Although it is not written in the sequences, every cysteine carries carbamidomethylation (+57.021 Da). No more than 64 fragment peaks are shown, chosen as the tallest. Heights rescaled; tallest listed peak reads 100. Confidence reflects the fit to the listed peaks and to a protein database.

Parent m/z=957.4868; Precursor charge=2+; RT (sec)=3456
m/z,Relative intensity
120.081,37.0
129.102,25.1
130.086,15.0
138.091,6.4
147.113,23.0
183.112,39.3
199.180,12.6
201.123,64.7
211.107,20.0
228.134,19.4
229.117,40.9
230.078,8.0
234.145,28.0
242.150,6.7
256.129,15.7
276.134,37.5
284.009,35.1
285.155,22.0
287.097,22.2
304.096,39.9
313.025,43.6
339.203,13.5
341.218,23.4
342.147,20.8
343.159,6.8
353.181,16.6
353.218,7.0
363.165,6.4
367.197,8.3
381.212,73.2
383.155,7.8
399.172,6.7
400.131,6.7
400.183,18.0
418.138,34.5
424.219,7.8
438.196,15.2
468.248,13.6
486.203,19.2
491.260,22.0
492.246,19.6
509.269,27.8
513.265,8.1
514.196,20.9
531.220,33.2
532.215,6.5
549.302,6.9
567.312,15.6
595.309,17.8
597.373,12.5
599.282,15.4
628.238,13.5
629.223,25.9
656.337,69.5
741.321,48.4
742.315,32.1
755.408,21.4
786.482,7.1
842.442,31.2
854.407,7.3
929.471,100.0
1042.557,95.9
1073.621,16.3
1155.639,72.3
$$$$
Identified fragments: imm. F = 120.081 | y1-H2O = 129.102 | y1-NH3 = 130.086 | y1 = 147.113 | a2 = 201.123 | b2-H2O = 211.107 | internal-NL = 228.134 | b2 = 229.117 | internal-DN = 230.078 | y2 = 234.145 | internal-FQ = 276.134 | internal-GDN = 287.097 | internal-MGD = 304.096 | internal-NLL = 341.218 | b3-H2O = 342.147 | internal-DNL = 343.159 | internal-QFS = 363.165 | y3 = 381.212 | b4-H2O = 399.172 | internal-GDNL = 400.183 | internal-MGDN = 418.138 | y4-H2O = 491.260 | y4-NH3 = 492.246 | y4 = 509.269 | y9-NH3^2+ = 513.265 | b5-H2O = 514.196 | b6-H2O = 628.238 | b6-NH3 = 629.223 | y5 = 656.337 | b7-H2O = 741.321 | b7-NH3 = 742.315 | y6 = 755.408 | y7 = 842.442 | b8-H2O = 854.407 | y8 = 929.471 | y9 = 1042.557 | y10 = 1155.639
Best match: EVMGDNLLLSSVFQFSK
Match confidence: 99%
Molecular formula: C86H136N20O27S
Precursor error: -0.7 ppm
Intensity explained: 73%
Precursor neutral mass: 1912.959 Da
Residues the ladder does not order: E1-V2, M3-L7

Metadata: Taxonomy: Homo sapiens. The experiment used HCD for fragmentation.